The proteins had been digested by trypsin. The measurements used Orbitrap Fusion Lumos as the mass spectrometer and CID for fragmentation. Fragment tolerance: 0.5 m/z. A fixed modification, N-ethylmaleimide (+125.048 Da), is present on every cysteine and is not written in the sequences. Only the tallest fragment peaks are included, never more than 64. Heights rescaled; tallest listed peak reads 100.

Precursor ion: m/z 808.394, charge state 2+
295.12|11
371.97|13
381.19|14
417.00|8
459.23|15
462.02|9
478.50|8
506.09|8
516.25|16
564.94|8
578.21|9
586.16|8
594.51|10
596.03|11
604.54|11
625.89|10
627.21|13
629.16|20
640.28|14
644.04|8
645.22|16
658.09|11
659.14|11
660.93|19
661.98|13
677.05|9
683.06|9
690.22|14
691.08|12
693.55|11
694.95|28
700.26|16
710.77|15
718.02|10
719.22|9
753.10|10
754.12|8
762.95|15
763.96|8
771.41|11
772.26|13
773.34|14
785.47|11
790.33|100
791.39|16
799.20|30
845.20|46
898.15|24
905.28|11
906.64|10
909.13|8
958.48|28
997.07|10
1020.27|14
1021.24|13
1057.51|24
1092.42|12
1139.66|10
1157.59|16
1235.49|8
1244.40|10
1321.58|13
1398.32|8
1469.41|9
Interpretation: ENEGEVISELGSPQK
Estimated confidence: 99%
PTMs: none
Formula: C67H110N18O28
Calculated monoisotopic mass: 1614.7737 Da
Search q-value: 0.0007
Observed mass: 1614.773 Da
Peak assignments:
y4: 459.23
y5: 516.25
b6-H2O: 640.28
b6: 658.09
b7: 771.41
p-H2O^2: 799.20
y8: 845.20
y9: 958.48
y10: 1057.51
b11: 1157.59
b12: 1244.40